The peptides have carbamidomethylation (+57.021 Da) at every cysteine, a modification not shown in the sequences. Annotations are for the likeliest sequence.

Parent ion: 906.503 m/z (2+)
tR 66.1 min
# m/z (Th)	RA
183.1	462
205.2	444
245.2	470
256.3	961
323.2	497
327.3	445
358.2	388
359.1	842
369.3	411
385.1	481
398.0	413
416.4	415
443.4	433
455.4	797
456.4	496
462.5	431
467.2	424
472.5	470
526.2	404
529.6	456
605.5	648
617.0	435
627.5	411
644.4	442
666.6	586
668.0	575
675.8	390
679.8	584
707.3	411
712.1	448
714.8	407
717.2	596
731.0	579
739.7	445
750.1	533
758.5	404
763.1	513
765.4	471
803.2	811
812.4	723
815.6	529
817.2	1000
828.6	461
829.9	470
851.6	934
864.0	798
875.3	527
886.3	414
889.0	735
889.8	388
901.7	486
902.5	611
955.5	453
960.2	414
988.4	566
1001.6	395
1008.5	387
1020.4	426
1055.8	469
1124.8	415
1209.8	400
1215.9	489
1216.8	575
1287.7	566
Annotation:
y_3+ 359.1
y_4+ 472.5
y_6+ 644.4
y_9+ 901.7
y_12+ 1215.9
b_3+ 256.3
b_4+ 327.3
b_5+ 455.4
b_6+ 526.2
b_9+ 812.4
Sequences that fit:
1. AAIAQAASQVSAVTALSPR - 99%
Backbone bonds with an ion: 10 of 18; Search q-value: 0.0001; Stretches of unproven order: A1-I3, S8-Q9, S11-V13, T14-A15, S17-R19

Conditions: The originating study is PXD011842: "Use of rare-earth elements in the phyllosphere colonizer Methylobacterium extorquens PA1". Biological source: Methylorubrum extorquens PA1. Sample conditions: strain: PA1; material: bacterial cells; setting: in planta (Arabidopsis thaliana phyllosphere). Proteins were proteolysed with trypsin. Spectra from Orbitrap Fusion, fragmentation method HCD. Expect fragment mass errors of up to 0.5 m/z.